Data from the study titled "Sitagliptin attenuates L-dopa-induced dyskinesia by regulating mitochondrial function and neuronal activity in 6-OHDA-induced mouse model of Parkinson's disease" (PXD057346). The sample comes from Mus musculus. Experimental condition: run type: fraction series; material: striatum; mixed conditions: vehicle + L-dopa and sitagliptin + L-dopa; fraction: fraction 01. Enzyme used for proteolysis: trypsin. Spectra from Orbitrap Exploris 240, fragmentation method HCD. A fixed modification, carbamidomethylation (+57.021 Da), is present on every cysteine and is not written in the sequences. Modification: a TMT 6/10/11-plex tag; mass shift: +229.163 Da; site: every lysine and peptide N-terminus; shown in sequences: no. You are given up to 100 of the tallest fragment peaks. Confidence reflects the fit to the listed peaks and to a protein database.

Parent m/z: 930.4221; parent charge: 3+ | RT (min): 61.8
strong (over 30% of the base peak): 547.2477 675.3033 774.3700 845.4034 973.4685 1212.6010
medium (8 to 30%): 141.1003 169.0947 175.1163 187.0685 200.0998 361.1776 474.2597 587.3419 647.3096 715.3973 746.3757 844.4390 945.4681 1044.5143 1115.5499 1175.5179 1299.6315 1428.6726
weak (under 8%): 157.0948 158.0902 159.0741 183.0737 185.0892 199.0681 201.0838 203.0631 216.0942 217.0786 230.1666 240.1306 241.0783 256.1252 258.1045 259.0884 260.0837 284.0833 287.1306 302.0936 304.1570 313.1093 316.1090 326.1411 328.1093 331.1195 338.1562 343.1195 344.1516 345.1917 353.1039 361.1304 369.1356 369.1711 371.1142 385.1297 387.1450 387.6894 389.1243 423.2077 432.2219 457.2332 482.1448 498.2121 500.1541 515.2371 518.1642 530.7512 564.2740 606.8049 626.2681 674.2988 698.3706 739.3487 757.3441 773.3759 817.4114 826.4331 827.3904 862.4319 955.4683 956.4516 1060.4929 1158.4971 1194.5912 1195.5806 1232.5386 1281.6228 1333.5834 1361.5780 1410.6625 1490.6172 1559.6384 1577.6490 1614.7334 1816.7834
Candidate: DSDQVAQSDGEESPAAEEQLLGER 99%
Modifications: only the fixed ones
Monoisotopic mass: 2788.2838 Da
Precursor mass error: -14.1 ppm
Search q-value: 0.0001
Observed mass: 2788.244 Da
Interpreted peaks: 175.1163 -> y1 +R | 304.1570 -> y2 +E | 361.1776 -> y3 +G | 474.2597 -> y4 +L | 587.3419 -> y5 +L | 715.3973 -> y6 +Q | 844.4390 -> y7 +E | 1044.5143 -> y9 +AE | 1115.5499 -> y10 +A | 1212.6010 -> y11 +P | 606.8049 -> y11++ | 1299.6315 -> y12 +S | 1428.6726 -> y13 +E | 1614.7334 -> y15 +GE | 345.1917 -> b1 +D | 432.2219 -> b2 +S | 547.2477 -> b3 +D | 675.3033 -> b4 +Q | 774.3700 -> b5 +V | 845.4034 -> b6 +A | 973.4685 -> b7 +Q | 1060.4929 -> b8 +S | 1175.5179 -> b9 +D | 1232.5386 -> b10 +G | 1361.5780 -> b11 +E | 1490.6172 -> b12 +E | 1577.6490 -> b13 +S | 1816.7834 -> b16 +PAA | 158.0902 -> y1-NH3 | 287.1306 -> y2-NH3 | 344.1516 -> y3-NH3 | 457.2332 -> y4-NH3 | 698.3706 -> y6-NH3 | 826.4331 -> y7-H2O | 1194.5912 -> y11-H2O | 1195.5806 -> y11-NH3 | 1281.6228 -> y12-H2O | 1410.6625 -> y13-H2O | 757.3441 -> b5-NH3 | 827.3904 -> b6-H2O | 1158.4971 -> b9-NH3 | 1559.6384 -> b13-H2O | 647.3096 -> a4 | 746.3757 -> a5 | 817.4114 -> a6 | 945.4681 -> a7 | 1333.5834 -> a11 | 141.1003 -> int(PA-CO) | 157.0948 -> int(SP-CO) | 159.0741 -> int(GE-CO) | 169.0947 -> int(PA) | 183.0737 -> int(AE-H2O) | 185.0892 -> int(SP) | 187.0685 -> int(GE) | 199.0681 -> int(ES-H2O) | 200.0998 -> int(AQ) | 201.0838 -> int(AE) | 203.0631 -> int(SD) | 216.0942 -> int(QS) | 217.0786 -> int(ES) | 240.1306 -> int(PAA) | 241.0783 -> int(EE-H2O) | 256.1252 -> int(SPA) | 258.1045 -> int(EQ) | 259.0884 -> int(EE) | 260.0837 -> int(SDG) | 284.0833 -> int(DGE-H2O) | 302.0936 -> int(DGE) | 313.1093 -> int(SDQ-H2O) | 316.1090 -> int(GEE) | 331.1195 -> int(SDQ) | 369.1356 -> int(EEQ-H2O) | 369.1711 -> int(PAAE) | 387.1450 -> int(EEQ) | 389.1243 -> int(SDGE) | 498.2121 -> int(PAAEE) | 626.2681 -> int(PAAEEQ) | 230.1666 -> tag ion